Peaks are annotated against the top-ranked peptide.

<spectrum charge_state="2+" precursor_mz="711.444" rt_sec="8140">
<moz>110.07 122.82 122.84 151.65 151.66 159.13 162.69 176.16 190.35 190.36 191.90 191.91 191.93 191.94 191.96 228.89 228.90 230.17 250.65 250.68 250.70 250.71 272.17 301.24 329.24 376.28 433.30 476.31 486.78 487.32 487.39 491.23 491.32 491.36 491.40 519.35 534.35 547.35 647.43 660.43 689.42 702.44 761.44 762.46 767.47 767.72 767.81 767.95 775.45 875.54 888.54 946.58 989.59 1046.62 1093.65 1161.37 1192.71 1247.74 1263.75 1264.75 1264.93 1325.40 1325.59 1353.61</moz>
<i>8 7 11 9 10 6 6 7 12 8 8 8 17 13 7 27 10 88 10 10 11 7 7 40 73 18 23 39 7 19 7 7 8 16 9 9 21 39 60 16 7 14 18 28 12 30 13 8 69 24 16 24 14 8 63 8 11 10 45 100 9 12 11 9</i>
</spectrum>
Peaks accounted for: whole tag (230.17); a1 (301.24); b1 (329.24); y1 (376.28); y2 (433.30); b2 (476.31); a3 (519.35); y3 (534.35); b3 (547.35); y4 (647.43); b4 (660.43); precursor-H2O++ (702.44); y5 (762.46); b5 (775.45); y6 (875.54); b6 (888.54); y7 (946.58); b7 (989.59); b8 (1046.62); y8 (1093.65)
Possible identities:
1. [TMT6plex]-VFAIDLTGK[TMT6plex] (50%)
2. [TMT6plex]-VFALDLTGK[TMT6plex] (50%)
Neutral mass: 1420.873 Da

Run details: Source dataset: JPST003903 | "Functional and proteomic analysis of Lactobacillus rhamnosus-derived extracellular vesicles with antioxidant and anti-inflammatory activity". The sample analysed here came from Lacticaseibacillus rhamnosus. The study compares the proteomes of naturally secreted extracellular vesicles (EVs) and artificially generated cell-derived vesicles (CDVs) from a water kefir isolate of Lactobacillus rhamnosus. The vesicle types were also compared in antioxidant and anti-inflammatory cell assays. Six samples were TMT 6-plex labelled and pooled into one LC-MS/MS run. The sample: strain: BS-Pro-8 (KCTC 15876BP); material: bacterial vesicles (extracellular vesicles and cell-derived vesicles, pooled); method: TMT 6-plex, nano-LC C18, Orbitrap Exploris 480; tmt channels: extracellular vesicles and cell-derived vesicles. Digestion: trypsin. Fragmentation method: HCD.